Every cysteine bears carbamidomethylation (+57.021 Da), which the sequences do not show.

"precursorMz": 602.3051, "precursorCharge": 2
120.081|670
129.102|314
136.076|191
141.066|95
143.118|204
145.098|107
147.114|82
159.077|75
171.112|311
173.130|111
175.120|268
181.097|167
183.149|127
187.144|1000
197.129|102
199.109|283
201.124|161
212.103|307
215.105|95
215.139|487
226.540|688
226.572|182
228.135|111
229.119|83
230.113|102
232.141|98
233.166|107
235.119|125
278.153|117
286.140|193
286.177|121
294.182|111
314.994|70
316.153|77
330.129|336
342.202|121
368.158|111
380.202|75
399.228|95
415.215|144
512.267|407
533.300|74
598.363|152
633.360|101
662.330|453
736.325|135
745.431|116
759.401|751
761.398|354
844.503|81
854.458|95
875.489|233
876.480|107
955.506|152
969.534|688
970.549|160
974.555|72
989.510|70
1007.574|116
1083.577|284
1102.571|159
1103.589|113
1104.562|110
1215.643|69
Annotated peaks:
* 662.330 = y6
* 761.398 = y7
* 330.129 = b3
* 175.120 = y1
* 232.141 = y2
* 215.105 = b2
* 989.510 = y9
Proposed sequence: VDDIVGIMEGR (probable, 90%)
Chemical formula: C50H86N14O18S | Explained intensity: 13% | Bonds covered: 6 of 10 | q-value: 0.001 | Order not fixed by the main ion series: V1-D2, G6-E9

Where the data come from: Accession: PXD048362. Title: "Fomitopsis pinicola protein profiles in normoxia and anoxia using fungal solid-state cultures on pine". The biological material was derived from Fomitopsis pinicola. The protease here was trypsin. Which instrument? Orbitrap Exploris 480.